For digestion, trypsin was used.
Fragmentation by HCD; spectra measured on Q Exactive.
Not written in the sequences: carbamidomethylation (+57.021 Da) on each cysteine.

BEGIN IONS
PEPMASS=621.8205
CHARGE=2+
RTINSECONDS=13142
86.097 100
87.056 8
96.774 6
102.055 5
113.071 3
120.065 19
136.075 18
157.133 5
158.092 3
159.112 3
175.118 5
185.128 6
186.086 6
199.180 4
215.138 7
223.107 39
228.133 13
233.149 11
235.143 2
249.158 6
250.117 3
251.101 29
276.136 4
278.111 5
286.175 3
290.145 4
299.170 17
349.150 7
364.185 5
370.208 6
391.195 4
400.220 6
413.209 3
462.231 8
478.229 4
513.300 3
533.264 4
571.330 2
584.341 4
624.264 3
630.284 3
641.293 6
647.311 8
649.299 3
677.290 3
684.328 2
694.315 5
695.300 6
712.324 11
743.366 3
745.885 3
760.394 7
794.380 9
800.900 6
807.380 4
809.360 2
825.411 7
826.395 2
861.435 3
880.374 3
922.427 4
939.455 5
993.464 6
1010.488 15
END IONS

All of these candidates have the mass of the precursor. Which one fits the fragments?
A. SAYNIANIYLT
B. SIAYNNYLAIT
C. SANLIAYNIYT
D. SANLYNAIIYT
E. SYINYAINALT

Option E.

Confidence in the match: confident, 99%
Peak identities: {"86.10": "L/I immonium", "87.06": "N immonium", "102.06": "y1-H2O", "120.07": "y1", "136.08": "Y immonium", "157.13": "int AI-CO", "158.09": "int NA-CO", "185.13": "int AI", "186.09": "int NA", "215.14": "y2-H2O", "223.11": "a2", "228.13": "int IN", "233.15": "y2", "250.12": "int NY-CO", "251.10": "b2", "278.11": "int NY", "286.18": "y3-H2O", "299.17": "int AIN", "349.15": "int NYA", "364.19": "b3", "370.21": "int AINA", "391.20": "int YIN", "400.22": "y4-H2O", "462.23": "int INYA", "478.23": "b4", "513.30": "y5-H2O", "584.34": "y6-H2O", "624.26": "b5-NH3", "641.29": "b5", "684.33": "a6", "694.32": "b6-H2O", "695.30": "b6-NH3", "712.32": "b6", "825.41": "b7", "861.44": "y8-H2O", "922.43": "b8-NH3", "939.46": "b8", "993.46": "b9-NH3", "1010.49": "b9"}